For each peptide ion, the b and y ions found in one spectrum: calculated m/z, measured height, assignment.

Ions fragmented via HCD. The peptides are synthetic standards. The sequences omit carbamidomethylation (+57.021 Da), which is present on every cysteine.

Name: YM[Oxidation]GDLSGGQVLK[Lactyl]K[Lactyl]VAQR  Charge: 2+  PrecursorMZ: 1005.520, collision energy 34
[
1527.885 = 20 "y13+"
1414.801 = 76 "y12+"
1327.769 = 59 "y11+"
1270.748 = 26 "y10+"
1085.668 = 27 "y8+"
986.599 = 38 "y7+"
873.515 = 19 "y6+"
673.399 = 31 "y5+"
483.154 = 16 "b4+"
473.283 = 21 "y4+"
374.215 = 34 "y3+"
311.106 = 28 "b2+"
175.119 = 100 "y1+"
]

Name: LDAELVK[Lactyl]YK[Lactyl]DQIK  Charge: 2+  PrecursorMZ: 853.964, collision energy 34
[
1593.837 = 3 "y12+"
1478.810 = 6 "y11+"
1407.773 = 7 "y10+"
1278.730 = 25 "y9+"
1165.646 = 59 "y8+"
1066.578 = 100 "y7+"
1004.530 = 7 "b8+"
866.462 = 76 "y6+"
704.390 = 11 "y10++"
703.398 = 43 "y5+"
641.350 = 5 "b6+"
542.282 = 13 "b5+"
533.793 = 3 "y7++"
503.282 = 36 "y4+"
429.198 = 50 "b4+"
388.255 = 12 "y3+"
300.155 = 32 "b3+"
260.197 = 9 "y2+"
229.118 = 47 "b2+"
147.113 = 22 "y1+"
]

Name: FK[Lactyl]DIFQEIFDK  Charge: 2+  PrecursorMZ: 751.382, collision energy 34
[
1354.689 = 11 "y10+"
1154.573 = 100 "y9+"
1039.546 = 30 "y8+"
980.472 = 4 "b7+"
926.462 = 65 "y7+"
851.430 = 4 "b6+"
779.393 = 22 "y6+"
677.848 = 2 "y10++"
651.335 = 24 "y5+"
576.303 = 10 "b4+"
522.292 = 30 "y4+"
463.219 = 95 "b3+"
409.208 = 59 "y3+"
348.192 = 54 "b2+"
326.171 = 8 "y5++"
262.140 = 34 "y2+"
147.113 = 26 "y1+"
]

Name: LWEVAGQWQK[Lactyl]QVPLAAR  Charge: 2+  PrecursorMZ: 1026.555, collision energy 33
[
1752.939 = 12 "y15+"
1623.897 = 11 "y14+"
1524.828 = 35 "y13+"
1453.791 = 63 "y12+"
1396.770 = 12 "y11+"
1268.711 = 51 "y10+"
1082.632 = 30 "y9+"
954.573 = 34 "y8+"
754.457 = 19 "y7+"
626.398 = 20 "y6+"
599.319 = 4 "b5+"
528.282 = 6 "b4+"
527.330 = 100 "y5+"
429.213 = 37 "b3+"
317.193 = 12 "y3+"
300.171 = 50 "b2+"
246.156 = 15 "y2+"
175.119 = 23 "y1+"
]

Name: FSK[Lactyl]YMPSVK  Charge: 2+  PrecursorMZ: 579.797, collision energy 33
[
1011.518 = 34 "y8+"
924.486 = 33 "y7+"
913.412 = 1 "b7+"
729.328 = 2 "b5+"
724.370 = 71 "y6+"
598.287 = 4 "b4+"
561.307 = 38 "y5+"
506.263 = 5 "y8++"
462.747 = 13 "y7++"
435.224 = 12 "b3+"
430.266 = 100 "y4+"
333.213 = 8 "y3+"
246.181 = 10 "y2+"
235.108 = 9 "b2+"
147.113 = 14 "y1+"
]

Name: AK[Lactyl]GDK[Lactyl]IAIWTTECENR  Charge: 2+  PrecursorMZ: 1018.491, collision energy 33
[
1764.822 = 8 "y14+"
828.446 = 21 "b7+"
757.409 = 26 "b6+"
644.325 = 42 "b5+"
444.209 = 69 "b4+"
418.204 = 16 "y3+"
329.182 = 32 "b3+"
289.162 = 48 "y2+"
272.160 = 100 "b2+"
175.119 = 52 "y1+"
]

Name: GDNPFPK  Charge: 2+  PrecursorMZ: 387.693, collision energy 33
[
602.330 = 6 "y5+"
488.287 = 23 "y4+"
391.234 = 15 "y3+"
384.151 = 1 "b4+"
287.099 = 3 "b3+"
244.647 = 7 "y4++"
244.166 = 100 "y2+"
173.056 = 17 "b2+"
147.113 = 20 "y1+"
]

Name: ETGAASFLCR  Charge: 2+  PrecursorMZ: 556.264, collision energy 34
[
982.477 = 4 "y9+"
881.430 = 70 "y8+"
824.408 = 16 "y7+"
753.371 = 83 "y6+"
682.334 = 100 "y5+"
595.302 = 37 "y4+"
448.234 = 26 "y3+"
430.193 = 1 "b5+"
377.189 = 1 "y6++"
359.156 = 3 "b4+"
341.671 = 1 "y5++"
335.150 = 16 "y2+"
288.119 = 6 "b3+"
231.098 = 8 "b2+"
175.119 = 17 "y1+"
]

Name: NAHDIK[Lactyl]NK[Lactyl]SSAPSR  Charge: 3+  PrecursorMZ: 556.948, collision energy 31
[
1152.564 = 1 "b9+"
1118.580 = 1 "y9+"
918.464 = 8 "y8+"
865.416 = 18 "b7+"
804.421 = 11 "y7+"
751.373 = 22 "b6+"
747.863 = 1 "b13++"
620.302 = 1 "b10++"
604.305 = 100 "y6+"
559.794 = 1 "y9++"
551.257 = 31 "b5+"
533.270 = 25 "b8++"
517.273 = 58 "y5+"
459.736 = 2 "y8++"
438.173 = 14 "b4+"
433.212 = 1 "b7++"
430.241 = 18 "y4+"
402.714 = 5 "y7++"
376.190 = 6 "b6++"
359.204 = 32 "y3+"
323.146 = 6 "b3+"
302.656 = 2 "y6++"
262.151 = 9 "y2+"
186.087 = 28 "b2+"
180.106 = 7 "y3++"
175.119 = 27 "y1+"
162.077 = 1 "b3++"
]

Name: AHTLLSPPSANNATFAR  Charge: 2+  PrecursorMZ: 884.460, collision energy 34
[
1559.818 = 13 "y15+"
1458.770 = 19 "y14+"
1345.686 = 23 "y13+"
1232.602 = 56 "y12+"
1145.570 = 100 "y11+"
1048.517 = 16 "y10+"
623.351 = 6 "b6+"
536.319 = 9 "b5+"
423.235 = 18 "b4+"
310.151 = 41 "b3+"
209.103 = 56 "b2+"
175.119 = 16 "y1+"
]